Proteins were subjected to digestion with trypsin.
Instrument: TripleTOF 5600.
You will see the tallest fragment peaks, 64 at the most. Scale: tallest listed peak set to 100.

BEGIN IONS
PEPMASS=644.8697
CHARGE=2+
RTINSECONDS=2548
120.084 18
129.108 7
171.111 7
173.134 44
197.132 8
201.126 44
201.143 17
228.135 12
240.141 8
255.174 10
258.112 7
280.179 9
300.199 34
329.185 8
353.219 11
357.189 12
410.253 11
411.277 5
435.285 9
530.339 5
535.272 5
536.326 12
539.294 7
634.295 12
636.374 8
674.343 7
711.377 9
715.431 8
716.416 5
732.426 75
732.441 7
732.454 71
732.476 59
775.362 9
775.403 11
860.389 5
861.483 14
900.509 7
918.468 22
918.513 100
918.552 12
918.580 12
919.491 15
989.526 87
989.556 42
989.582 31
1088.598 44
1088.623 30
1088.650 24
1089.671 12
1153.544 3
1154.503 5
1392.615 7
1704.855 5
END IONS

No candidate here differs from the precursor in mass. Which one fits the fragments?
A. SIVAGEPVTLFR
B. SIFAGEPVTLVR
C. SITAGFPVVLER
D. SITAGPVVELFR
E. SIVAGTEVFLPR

The answer is SIVAGEPVTLFR, option A. b and y ions matched in the spectrum: 9 for A, 2 for B, 3 for C, 3 for D and 6 for E.

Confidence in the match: 99%
Fragment assignments: {"y3": 435.285, "y4": 536.326, "y6": 732.441, "y7": 861.483, "y8": 918.513, "y9": 989.556, "y10": 1088.598, "b2": 201.126, "b3": 300.199, "y6-NH3": 715.431, "y8-H2O": 900.509, "b4-H2O": 353.219, "b5-H2O": 410.253, "b6-H2O": 539.294, "a2": 173.134, "parent-NH3^2+": 636.374, "internal VAG": 228.135, "internal AGE": 258.112, "Imm-F": 120.084}